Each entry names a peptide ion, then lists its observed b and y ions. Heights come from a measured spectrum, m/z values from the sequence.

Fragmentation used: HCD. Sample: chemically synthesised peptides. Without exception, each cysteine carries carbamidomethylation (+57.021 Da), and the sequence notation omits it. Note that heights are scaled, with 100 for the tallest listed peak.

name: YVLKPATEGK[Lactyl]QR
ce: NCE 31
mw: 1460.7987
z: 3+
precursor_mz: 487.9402
MZ: [175.119, 263.139, 280.661, 301.189, 303.178, 376.223, 387.231, 395.706, 431.225, 479.751, 503.294, 543.799, 560.315, 580.322, 600.341, 649.875, 672.408, 689.358, 773.456, 902.498, 958.495, 1086.590]
intensity: [33, 11, 1, 1, 12, 2, 100, 3, 1, 27, 4, 4, 18, 1, 3, 2, 1, 9, 44, 1, 29, 1]
ion: ["y1", "b2", "y4^2", "b5^2", "y2", "b3", "b7^2", "y6^2", "y7^2", "y8^2", "y3", "y9^2", "y4", "b10^2", "y10^2", "y11^2", "b6", "y5", "b7", "b8", "y8", "y9"]

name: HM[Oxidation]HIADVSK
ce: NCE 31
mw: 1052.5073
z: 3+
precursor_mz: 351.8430
MZ: [147.113, 211.584, 234.145, 268.126, 285.102, 303.644, 316.684, 333.213, 361.158, 385.214, 422.160, 448.240, 454.208, 519.277, 606.282, 632.361, 721.309]
intensity: [56, 23, 55, 25, 14, 12, 10, 38, 51, 18, 35, 36, 8, 100, 3, 9, 22]
ion: ["y1", "b3^2", "y2", "b4^2", "b2", "b5^2", "y6^2", "y3", "b6^2", "y7^2", "b3", "y4", "b8^2", "y5", "b5", "y6", "b6"]

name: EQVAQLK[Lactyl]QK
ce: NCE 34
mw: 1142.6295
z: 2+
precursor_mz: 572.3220
MZ: [147.113, 258.108, 275.171, 357.177, 358.719, 394.237, 428.214, 475.287, 588.372, 716.430, 787.467, 886.536]
intensity: [14, 49, 20, 6, 1, 1, 3, 48, 45, 34, 100, 58]
ion: ["y1", "b2", "y2", "b3", "y5^2", "y6^2", "b4", "y3", "y4", "y5", "y6", "y7"]

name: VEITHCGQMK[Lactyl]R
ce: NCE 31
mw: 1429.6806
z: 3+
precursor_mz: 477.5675
MZ: [175.119, 229.118, 290.658, 317.671, 342.202, 346.181, 375.235, 494.726, 506.276, 580.309, 634.334, 691.356]
intensity: [100, 48, 1, 2, 5, 9, 16, 1, 24, 3, 13, 20]
ion: ["y1", "b2", "b5^2", "y4^2", "b3", "y5^2", "y2", "y7^2", "y3", "b5", "y4", "y5"]

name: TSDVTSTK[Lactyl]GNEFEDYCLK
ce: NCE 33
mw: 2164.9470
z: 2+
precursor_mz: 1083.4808
MZ: [147.113, 189.087, 260.197, 304.114, 403.182, 504.230, 591.262, 692.310, 1274.536]
intensity: [18, 14, 33, 100, 22, 14, 5, 7, 26]
ion: ["y1", "b2", "y2", "b3", "b4", "b5", "b6", "b7", "y10"]

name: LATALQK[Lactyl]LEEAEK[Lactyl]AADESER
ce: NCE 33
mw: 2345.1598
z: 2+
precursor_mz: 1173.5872
MZ: [175.119, 185.128, 286.176, 357.213, 391.194, 520.236, 635.263, 706.300, 777.337, 798.472, 977.453, 1106.496, 1177.533, 1306.576, 1435.618, 1548.702, 1748.818, 1876.877]
intensity: [35, 11, 29, 33, 30, 55, 31, 37, 57, 29, 50, 35, 54, 60, 100, 78, 74, 14]
ion: ["y1", "b2", "b3", "b4", "y3", "y4", "y5", "y6", "y7", "b7", "y8", "y9", "y10", "y11", "y12", "y13", "y14", "y15"]

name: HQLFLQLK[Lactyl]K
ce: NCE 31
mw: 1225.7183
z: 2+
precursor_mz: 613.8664
MZ: [147.113, 266.125, 347.229, 351.231, 379.209, 460.313, 481.308, 526.277, 639.361, 701.456, 767.420, 848.524, 880.504, 961.608, 1080.620, 1089.667]
intensity: [100, 37, 20, 2, 16, 18, 3, 23, 9, 2, 19, 12, 13, 13, 1, 17]
ion: ["y1", "b2", "y2", "y5^2", "b3", "y3", "y7^2", "b4", "b5", "y5", "b6", "y6", "b7", "y7", "b8", "y8"]

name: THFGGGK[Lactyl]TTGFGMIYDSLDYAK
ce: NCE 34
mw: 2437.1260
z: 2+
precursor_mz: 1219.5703
MZ: [147.113, 218.150, 239.114, 381.213, 386.182, 443.204, 496.240, 500.225, 609.324, 676.309, 696.356, 757.363, 811.383, 858.410, 959.458, 974.447, 1016.480, 1163.548, 1220.569, 1275.593, 1351.610, 1464.694, 1479.682, 1580.730]
intensity: [27, 28, 100, 33, 45, 9, 28, 8, 9, 7, 30, 22, 14, 9, 8, 22, 11, 17, 48, 14, 18, 11, 9, 10]
ion: ["y1", "y2", "b2", "y3", "b3", "b4", "y4", "b5", "y5", "b13^2", "y6", "b7", "y7", "b8", "b9", "y8", "b10", "b11", "b12", "y11", "b13", "b14", "y13", "y14"]

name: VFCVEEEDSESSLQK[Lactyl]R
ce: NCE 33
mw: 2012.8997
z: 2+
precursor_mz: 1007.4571
MZ: [175.119, 247.144, 375.235, 503.294, 616.378, 703.410, 790.442, 919.484, 1006.516, 1121.543, 1250.586, 1379.629, 1508.671, 1607.740]
intensity: [39, 34, 17, 35, 12, 19, 61, 29, 83, 63, 73, 84, 100, 40]
ion: ["y1", "b2", "y2", "y3", "y4", "y5", "y6", "y7", "y8", "y9", "y10", "y11", "y12", "y13"]

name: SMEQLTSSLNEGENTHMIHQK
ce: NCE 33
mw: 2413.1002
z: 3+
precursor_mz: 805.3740
MZ: [147.113, 219.080, 275.171, 348.122, 412.230, 476.181, 525.314, 589.265, 597.788, 656.355, 719.331, 775.873, 793.414, 819.389, 862.905, 913.429, 969.971, 1008.504, 1194.568, 1323.611, 1437.654]
intensity: [66, 80, 49, 48, 88, 49, 39, 19, 15, 28, 22, 47, 39, 62, 58, 100, 30, 33, 89, 48, 49]
ion: ["y1", "b2", "y2", "b3", "y3", "b4", "y4", "b5", "y10^2", "y5", "y12^2", "y13^2", "y6", "y14^2", "y15^2", "y16^2", "y17^2", "y8", "y10", "y11", "y12"]

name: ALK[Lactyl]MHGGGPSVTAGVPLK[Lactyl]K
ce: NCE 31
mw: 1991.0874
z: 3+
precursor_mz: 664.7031
MZ: [147.113, 185.128, 327.176, 347.229, 385.245, 392.750, 412.708, 460.313, 461.234, 504.750, 516.285, 557.366, 604.808, 640.327, 653.344, 656.434, 713.456, 718.372, 738.912, 767.387, 784.493, 823.440, 824.408, 885.540, 904.490, 921.461, 1008.493, 1071.641, 1107.562, 1279.646, 1336.668]
intensity: [37, 6, 3, 37, 11, 5, 1, 5, 4, 11, 10, 100, 19, 2, 4, 11, 54, 9, 1, 2, 25, 5, 10, 11, 1, 3, 9, 1, 16, 1, 3]
ion: ["y1", "b2", "b5^2", "y2", "b3", "y7^2", "b8^2", "y3", "b9^2", "b10^2", "b4", "y4", "b12^2", "b13^2", "b5", "y5", "y6", "b15^2", "y15^2", "b7", "y7", "b17^2", "b8", "y8", "y17^2", "b9", "b10", "y10", "b11", "b13", "b14"]

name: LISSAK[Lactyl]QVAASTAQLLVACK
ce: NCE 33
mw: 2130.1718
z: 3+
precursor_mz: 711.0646
MZ: [147.113, 227.175, 314.207, 336.700, 400.729, 450.263, 472.277, 485.782, 521.301, 672.393, 800.451, 899.520, 970.557, 1041.594, 1090.593, 1128.626]
intensity: [44, 100, 20, 13, 22, 39, 14, 39, 26, 27, 59, 54, 27, 15, 20, 6]
ion: ["y1", "b2", "b3", "b6^2", "b7^2", "b8^2", "b5", "b9^2", "b10^2", "b6", "b7", "b8", "b9", "b10", "y10", "b11"]

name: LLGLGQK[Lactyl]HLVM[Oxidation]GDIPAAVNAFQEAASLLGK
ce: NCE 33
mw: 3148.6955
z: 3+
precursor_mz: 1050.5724
MZ: [147.113, 204.134, 227.175, 284.197, 317.218, 430.302, 517.334, 566.348, 582.361, 588.372, 639.866, 659.409, 725.890, 788.451, 793.930, 830.958, 916.510, 919.536, 1032.620, 1063.578, 1131.688, 1134.615, 1248.658, 1278.724, 1347.727, 1348.707, 1418.764, 1450.772, 1489.801, 1563.856, 1586.854]
intensity: [14, 63, 34, 45, 42, 24, 44, 5, 5, 32, 7, 36, 91, 38, 32, 6, 38, 42, 44, 70, 78, 40, 93, 18, 41, 25, 26, 100, 15, 95, 70]
ion: ["y1", "y2", "b2", "b3", "y3", "y4", "y5", "b10^2", "b6", "y6", "b11^2", "y7", "b13^2", "y8", "y16^2", "b15^2", "y9", "b8", "b9", "y10", "b10", "y11", "y12", "b11", "y13", "y25^2", "y14", "b13", "y15", "b14", "y16"]